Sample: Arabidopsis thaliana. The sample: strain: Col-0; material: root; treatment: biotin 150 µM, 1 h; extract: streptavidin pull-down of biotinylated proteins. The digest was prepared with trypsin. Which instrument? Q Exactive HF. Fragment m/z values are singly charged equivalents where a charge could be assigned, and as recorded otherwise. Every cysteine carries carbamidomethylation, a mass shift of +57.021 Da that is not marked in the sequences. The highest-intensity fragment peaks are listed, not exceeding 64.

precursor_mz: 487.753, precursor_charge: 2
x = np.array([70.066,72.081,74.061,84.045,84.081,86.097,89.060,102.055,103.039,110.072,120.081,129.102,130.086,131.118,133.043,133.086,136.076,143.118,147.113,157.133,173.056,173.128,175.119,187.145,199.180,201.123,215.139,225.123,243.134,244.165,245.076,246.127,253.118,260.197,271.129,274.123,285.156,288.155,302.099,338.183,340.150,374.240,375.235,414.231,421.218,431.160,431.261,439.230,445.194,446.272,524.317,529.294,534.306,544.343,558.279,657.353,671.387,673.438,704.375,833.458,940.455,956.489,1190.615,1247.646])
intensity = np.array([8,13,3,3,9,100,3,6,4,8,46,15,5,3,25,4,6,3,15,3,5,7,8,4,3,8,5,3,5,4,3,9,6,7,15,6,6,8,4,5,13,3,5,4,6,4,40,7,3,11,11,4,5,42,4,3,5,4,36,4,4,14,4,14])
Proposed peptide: [+27.9949]-ELCIGNLK
Assignment confidence: 0.45
Competing matches: [+27.9949]-ELCLGNLK, probability 0.45
These differ only by I and L, which have the same mass.
Measured neutral mass: 973.491 Da
Peak annotations for the first candidate: 147.113 y1 +K, 260.197 y2 +L, 374.240 y3 +N, 431.261 y4 +G, 544.343 y5 +I, 704.375 y6 +C, 271.129 b2 +[+27.9949]-EL, 431.160 b3 +C, 129.102 y1-H2O, 130.086 y1-NH3, 414.231 y4-NH3, 253.118 b2-H2O, 243.134 a2, 246.127 int LC-CO, 274.123 int LC, 285.156 int IGN, 84.045 imm E-H2O, 84.081 imm K-NH3, 86.097 imm L/I, 102.055 imm E, 133.043 imm C(cam)